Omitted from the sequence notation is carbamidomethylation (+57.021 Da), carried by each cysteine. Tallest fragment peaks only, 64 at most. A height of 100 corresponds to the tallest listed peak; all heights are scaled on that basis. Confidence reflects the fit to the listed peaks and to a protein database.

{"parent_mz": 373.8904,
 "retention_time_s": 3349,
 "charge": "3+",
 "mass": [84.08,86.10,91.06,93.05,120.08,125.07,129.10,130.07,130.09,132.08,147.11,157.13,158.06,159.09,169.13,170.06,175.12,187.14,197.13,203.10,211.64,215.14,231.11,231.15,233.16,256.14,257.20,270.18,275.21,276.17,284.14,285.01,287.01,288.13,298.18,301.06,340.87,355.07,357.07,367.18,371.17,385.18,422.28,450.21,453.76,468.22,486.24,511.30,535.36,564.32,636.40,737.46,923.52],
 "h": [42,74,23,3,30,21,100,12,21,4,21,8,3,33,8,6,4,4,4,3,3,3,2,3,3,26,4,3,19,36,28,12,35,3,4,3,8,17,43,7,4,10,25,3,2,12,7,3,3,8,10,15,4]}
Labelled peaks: {"y1+": 147.11, "y2+": 275.21, "y3+": 422.28, "y3++": 211.64, "y4+": 535.36, "y5+": 636.40, "y6+": 737.46, "y7+": 923.52, "y8+++": 340.87, "b2+": 197.13, "y1-H2O+": 129.10, "y1-NH3+": 130.09, "y2-H2O+": 257.20, "y7-NH3++": 453.76, "a2+": 169.13, "int PWT-H2O": 367.18, "int PWT": 385.18, "int PWTT": 486.24, "immonium K-NH3": 84.08, "immonium L/I": 86.10, "immonium F": 120.08, "immonium W": 159.09}
Candidate: VPWTTIFKK (prob. 0.99)
PTMs: none | Elemental formula: C56H86N12O12 | Precursor mass error: +0.5 ppm | Bond coverage: 8 of 8 | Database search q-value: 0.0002 | From protein: Mitogen-activated protein kinase (DPMN_007746, A0A9D4MWR7) | Location: 272-280 | Order not fixed by the main ion series: none

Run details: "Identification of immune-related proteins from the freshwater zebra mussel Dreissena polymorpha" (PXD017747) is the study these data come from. The specimen is from Dreissena polymorpha. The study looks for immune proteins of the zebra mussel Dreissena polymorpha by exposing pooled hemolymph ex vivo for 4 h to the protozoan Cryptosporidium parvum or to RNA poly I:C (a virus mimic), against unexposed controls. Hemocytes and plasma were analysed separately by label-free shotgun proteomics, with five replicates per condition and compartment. The digesting enzyme was trypsin. Source instrument: Q Exactive HF.